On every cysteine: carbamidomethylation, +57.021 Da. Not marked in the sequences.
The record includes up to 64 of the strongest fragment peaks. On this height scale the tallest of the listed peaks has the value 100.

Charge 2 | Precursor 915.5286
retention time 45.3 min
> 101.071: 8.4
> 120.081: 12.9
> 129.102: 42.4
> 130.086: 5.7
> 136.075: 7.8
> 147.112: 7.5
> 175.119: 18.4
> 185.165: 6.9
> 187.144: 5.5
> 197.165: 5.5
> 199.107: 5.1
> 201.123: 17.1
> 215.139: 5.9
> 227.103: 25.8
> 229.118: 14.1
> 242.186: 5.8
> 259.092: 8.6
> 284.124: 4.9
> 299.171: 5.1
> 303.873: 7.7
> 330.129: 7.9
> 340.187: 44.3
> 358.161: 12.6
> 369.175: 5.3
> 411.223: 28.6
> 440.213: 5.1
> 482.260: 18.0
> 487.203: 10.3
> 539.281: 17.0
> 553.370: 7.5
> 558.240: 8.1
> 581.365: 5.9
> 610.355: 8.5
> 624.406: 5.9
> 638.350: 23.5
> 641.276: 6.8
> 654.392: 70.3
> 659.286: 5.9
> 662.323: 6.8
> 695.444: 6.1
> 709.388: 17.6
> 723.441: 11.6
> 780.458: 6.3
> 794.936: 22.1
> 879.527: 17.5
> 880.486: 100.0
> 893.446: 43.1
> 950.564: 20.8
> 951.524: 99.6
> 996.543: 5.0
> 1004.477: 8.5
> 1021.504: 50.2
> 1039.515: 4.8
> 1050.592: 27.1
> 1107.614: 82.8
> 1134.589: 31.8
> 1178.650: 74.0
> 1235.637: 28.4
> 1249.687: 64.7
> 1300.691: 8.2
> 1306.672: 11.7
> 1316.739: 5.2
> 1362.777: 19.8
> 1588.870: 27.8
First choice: KLPELAAGVAPEPPLATR
Estimated probability: 99%
Next best: n/a
PTMs: none
Precursor mass error: +0.9 ppm
Share of listed intensity explained: 63%
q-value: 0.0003
Protein match: Ras-interacting protein 1 (RASIP1, Q5U651)
Species: Homo sapiens
Neutral mass: 1829.043 Da
Order taken from the database: K1-L2, P3-E4, P11-E12, P13-T17
Interpreted peaks:
> 101.071: 8.4 "unknown"
> 120.081: 12.9 "unknown"
> 129.102: 42.4 "unknown"
> 130.086: 5.7 "unknown"
> 136.075: 7.8 "unknown"
> 147.112: 7.5 "unknown"
> 175.119: 18.4 "y1"
> 185.165: 6.9 "unknown"
> 187.144: 5.5 "unknown"
> 197.165: 5.5 "unknown"
> 199.107: 5.1 "int(PE-CO)"
> 201.123: 17.1 "unknown"
> 215.139: 5.9 "unknown"
> 227.103: 25.8 "int(PE)"
> 229.118: 14.1 "unknown"
> 242.186: 5.8 "b2"
> 259.092: 8.6 "unknown"
> 284.124: 4.9 "unknown"
> 299.171: 5.1 "int(AAGV)"
> 303.873: 7.7 "unknown"
> 330.129: 7.9 "unknown"
> 340.187: 44.3 "int(LPE)"
> 358.161: 12.6 "unknown"
> 369.175: 5.3 "unknown"
> 411.223: 28.6 "int(PELA)"
> 440.213: 5.1 "unknown"
> 482.260: 18.0 "int(PELAA)"
> 487.203: 10.3 "unknown"
> 539.281: 17.0 "int(PELAAG)"
> 553.370: 7.5 "a5"
> 558.240: 8.1 "unknown"
> 581.365: 5.9 "b5"
> 610.355: 8.5 "unknown"
> 624.406: 5.9 "unknown"
> 638.350: 23.5 "unknown"
> 641.276: 6.8 "unknown"
> 654.392: 70.3 "y6"
> 659.286: 5.9 "unknown"
> 662.323: 6.8 "unknown"
> 695.444: 6.1 "a7"
> 709.388: 17.6 "unknown"
> 723.441: 11.6 "b7"
> 780.458: 6.3 "b8"
> 794.936: 22.1 "y16^2"
> 879.527: 17.5 "b9"
> 880.486: 100.0 "y8"
> 893.446: 43.1 "unknown"
> 950.564: 20.8 "b10"
> 951.524: 99.6 "y9"
> 996.543: 5.0 "unknown"
> 1004.477: 8.5 "unknown"
> 1021.504: 50.2 "unknown"
> 1039.515: 4.8 "unknown"
> 1050.592: 27.1 "y10"
> 1107.614: 82.8 "y11"
> 1134.589: 31.8 "unknown"
> 1178.650: 74.0 "y12"
> 1235.637: 28.4 "unknown"
> 1249.687: 64.7 "y13"
> 1300.691: 8.2 "unknown"
> 1306.672: 11.7 "unknown"
> 1316.739: 5.2 "unknown"
> 1362.777: 19.8 "y14"
> 1588.870: 27.8 "y16"

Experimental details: The sample derives from Homo sapiens. The sample: material: right atrium biopsy; clinical group: mitral valve regurgitation; fraction: 10. Proteolysis was carried out with trypsin. The mass spectrometer used was Q Exactive, with HCD as the fragmentation method.